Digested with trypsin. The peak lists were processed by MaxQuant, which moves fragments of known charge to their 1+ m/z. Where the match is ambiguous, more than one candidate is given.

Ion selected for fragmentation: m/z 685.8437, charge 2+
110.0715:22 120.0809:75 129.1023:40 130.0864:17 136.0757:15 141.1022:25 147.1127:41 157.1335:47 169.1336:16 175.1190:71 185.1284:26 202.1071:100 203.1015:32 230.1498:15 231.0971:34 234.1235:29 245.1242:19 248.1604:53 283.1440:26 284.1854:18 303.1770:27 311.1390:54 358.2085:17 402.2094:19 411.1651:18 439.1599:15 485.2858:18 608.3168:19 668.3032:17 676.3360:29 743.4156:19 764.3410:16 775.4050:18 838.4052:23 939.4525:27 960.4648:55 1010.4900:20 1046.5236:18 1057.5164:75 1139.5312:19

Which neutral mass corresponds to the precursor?
Applying (m/z − 1.00728) × 2 yields 1369.673 Da.

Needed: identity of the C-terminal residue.
Lysine (K).

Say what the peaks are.
147.1127 y1; 248.1604 y2; 764.3410 y7; 960.4648 y9; 1057.5164 y10; 185.1284 b2; 129.1023 y1-H2O; 130.0864 y1-NH3; 230.1498 y2-H2O; 157.1335 a2

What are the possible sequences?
{"AIEPPVENTDGTK": "firm, 98%"}

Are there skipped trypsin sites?
Missed cleavages: none.

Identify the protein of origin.
Zinc finger protein 184-like isoform X1 (LOC118271779, A0A9R0DMW9, Spodoptera frugiperda), residues 490 to 502; it is shared, with other genes numbering 1.